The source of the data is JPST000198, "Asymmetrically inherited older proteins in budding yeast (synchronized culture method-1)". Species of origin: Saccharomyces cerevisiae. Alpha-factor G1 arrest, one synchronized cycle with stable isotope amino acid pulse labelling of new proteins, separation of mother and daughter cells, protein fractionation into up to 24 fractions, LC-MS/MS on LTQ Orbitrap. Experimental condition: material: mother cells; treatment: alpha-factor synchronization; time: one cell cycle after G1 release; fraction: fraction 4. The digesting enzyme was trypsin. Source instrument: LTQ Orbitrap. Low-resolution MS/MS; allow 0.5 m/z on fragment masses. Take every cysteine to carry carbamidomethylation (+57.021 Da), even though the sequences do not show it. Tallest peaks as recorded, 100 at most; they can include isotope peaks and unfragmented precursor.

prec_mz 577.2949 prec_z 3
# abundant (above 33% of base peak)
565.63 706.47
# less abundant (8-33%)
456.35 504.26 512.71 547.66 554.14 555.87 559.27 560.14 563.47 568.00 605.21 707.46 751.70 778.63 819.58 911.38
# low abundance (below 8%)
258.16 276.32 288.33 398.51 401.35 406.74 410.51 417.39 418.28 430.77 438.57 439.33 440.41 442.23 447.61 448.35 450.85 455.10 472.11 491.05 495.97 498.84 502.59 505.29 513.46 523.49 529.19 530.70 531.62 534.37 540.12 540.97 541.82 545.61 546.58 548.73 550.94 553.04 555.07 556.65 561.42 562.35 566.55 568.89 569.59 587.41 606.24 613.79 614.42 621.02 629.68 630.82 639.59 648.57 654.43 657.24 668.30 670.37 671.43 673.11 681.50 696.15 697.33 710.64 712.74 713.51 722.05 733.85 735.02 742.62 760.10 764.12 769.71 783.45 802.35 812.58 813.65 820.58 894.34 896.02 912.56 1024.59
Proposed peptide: NNDKPQDVITTSEIR
How sure: 0.99
Other candidates: nothing close
Mass error: -0.8 ppm
Share of listed intensity explained: 43%
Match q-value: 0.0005
Taxon: Saccharomyces cerevisiae
Precursor neutral mass: 1728.863 Da
Peak assignments: 706.47 y6 | 456.35 b8^2+ | 504.26 y4 | 605.21 y5 | 512.71 b9^2+ | 563.47 b10^2+ | 819.58 y7 | 778.63 b14^2+ | 911.38 b8 | 751.70 y13^2+ | 707.46 y6 isotope | 417.39 y3 | 288.33 y2 | 820.58 y7 isotope | 505.29 y4 isotope | 606.24 y5 isotope | 472.11 b4 | 1024.59 b9 | 912.56 b8 isotope | 418.28 y3 isotope